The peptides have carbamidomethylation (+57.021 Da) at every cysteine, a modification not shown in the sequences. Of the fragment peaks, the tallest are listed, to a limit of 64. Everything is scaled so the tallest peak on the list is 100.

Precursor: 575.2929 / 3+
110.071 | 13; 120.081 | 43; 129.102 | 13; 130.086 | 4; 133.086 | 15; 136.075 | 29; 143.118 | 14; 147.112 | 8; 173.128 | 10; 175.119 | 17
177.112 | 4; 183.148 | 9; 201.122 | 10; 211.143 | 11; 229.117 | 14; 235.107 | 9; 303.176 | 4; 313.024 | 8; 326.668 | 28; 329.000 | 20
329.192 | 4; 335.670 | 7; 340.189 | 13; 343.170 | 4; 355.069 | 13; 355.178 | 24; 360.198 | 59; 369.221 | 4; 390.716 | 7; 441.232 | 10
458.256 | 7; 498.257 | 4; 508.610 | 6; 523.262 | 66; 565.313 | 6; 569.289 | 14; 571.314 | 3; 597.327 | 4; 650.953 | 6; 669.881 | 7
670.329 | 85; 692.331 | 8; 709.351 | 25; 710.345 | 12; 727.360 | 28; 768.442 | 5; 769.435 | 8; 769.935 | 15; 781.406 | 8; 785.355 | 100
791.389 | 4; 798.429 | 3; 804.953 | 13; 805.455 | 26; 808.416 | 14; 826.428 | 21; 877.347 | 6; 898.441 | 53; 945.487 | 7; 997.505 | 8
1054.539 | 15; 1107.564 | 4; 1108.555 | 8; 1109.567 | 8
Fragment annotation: 175.119 -> y1 +R, 303.176 -> y2 +Q, 360.198 -> y3 +G, 523.262 -> y4 +Y, 335.670 -> y5++ +F, 785.355 -> y6 +D, 898.441 -> y7 +L, 997.505 -> y8 +V, 211.143 -> b2 +PL, 340.189 -> b3 +E, 441.232 -> b4 +T, 569.289 -> b5 +Q, 727.360 -> b7 +TG, 826.428 -> b8 +V, 1054.539 -> b10 +LD, 343.170 -> y3-NH3, 709.351 -> b7-H2O, 808.416 -> b8-H2O, 183.148 -> a2, 798.429 -> a8, 201.122 -> internal-LD-CO, 229.117 -> internal-LD, 120.081 -> imm F, 136.075 -> imm Y
Best candidate: PLETQTGVLDFYGQR
Confidence: 99%
Could also be: none in contention
Theoretical neutral mass: 1722.8577 Da
Error: -0.5 ppm
Backbone bonds with an ion: 12 of 14
Protein match: Trafficking protein particle complex subunit 11 (TRAPPC11, Q7Z392)
Order taken from the database: P1-L2, T6-G7

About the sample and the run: Sample from Homo sapiens. Fragmentation type: HCD.